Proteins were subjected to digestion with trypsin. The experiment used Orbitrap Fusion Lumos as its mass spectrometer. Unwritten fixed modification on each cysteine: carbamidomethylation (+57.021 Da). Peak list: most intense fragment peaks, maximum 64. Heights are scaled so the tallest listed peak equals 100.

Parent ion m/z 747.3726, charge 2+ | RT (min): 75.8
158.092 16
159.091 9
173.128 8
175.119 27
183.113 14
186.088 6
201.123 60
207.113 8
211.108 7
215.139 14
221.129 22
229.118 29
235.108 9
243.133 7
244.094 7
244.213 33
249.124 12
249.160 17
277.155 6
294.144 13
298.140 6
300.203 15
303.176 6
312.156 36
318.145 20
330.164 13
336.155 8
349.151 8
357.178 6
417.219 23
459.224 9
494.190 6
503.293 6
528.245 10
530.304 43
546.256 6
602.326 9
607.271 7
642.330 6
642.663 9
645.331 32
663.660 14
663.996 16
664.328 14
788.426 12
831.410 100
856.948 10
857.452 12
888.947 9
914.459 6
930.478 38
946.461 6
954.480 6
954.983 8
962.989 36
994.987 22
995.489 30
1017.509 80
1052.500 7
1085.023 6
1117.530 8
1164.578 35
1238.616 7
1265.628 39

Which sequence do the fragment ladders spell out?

The precursor, m/z 747.3726 with charge state 2+, has neutral mass 1492.731 Da.

Series: y; read from: C-terminus; start: water plus a proton (19.018):
y1 175.119: +156.101 = R
y2 303.176: +128.057 = Q
y(n) 417.219: +114.043 = possibly N, or G + G
y(n) 530.304: +113.085 = L/I
y(n) 645.331: +115.027 = D
y(n) 831.410: +186.079 = W
y(n) 930.478: +99.068 = V
y(n) 1017.509: +87.031 = S
y(n) 1164.578: +147.069 = F
y(n) 1265.628: +101.050 = T
Delta mass, final y ion to intact peptide (MH+): 228.11 = possibly D + L/I, or E + V, or M + P

b series, reading in from the N-terminus, initial value a proton (1.007):
b2 229.118: +228.111 = possibly D + L/I, or E + V, or M + P
b3 330.164: +101.046 = T

From these steps alone: [228.111 Da]TFSVWDL[114.043 Da]QR. Each L may be isoleucine.

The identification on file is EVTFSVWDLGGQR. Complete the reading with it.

228.111 = EV (calculated 228.111)
114.043 = GG (calculated 114.043)
Total: 1492.731 Da calculated, 1492.731 Da from the precursor.

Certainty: 99%
What each peak is: 158.092 is y_1-NH3 | 159.091 is imm W | 175.119 is y_1 | 186.088 is int. GQ | 201.123 is a_2 | 207.113 is int. FS-CO | 211.108 is b_2-H2O | 221.129 is int. TF-CO | 229.118 is b_2 | 235.108 is int. FS | 249.124 is int. TF | 303.176 is y_2 | 312.156 is b_3-H2O | 318.145 is int. TFS-H2O | 330.164 is b_3 | 336.155 is int. TFS | 417.219 is y_4 | 459.224 is b_4-H2O | 530.304 is y_5 | 546.256 is b_5-H2O | 645.331 is y_6 | 831.410 is y_7 | 930.478 is y_8 | 1017.509 is y_9 | 1164.578 is y_10 | 1265.628 is y_11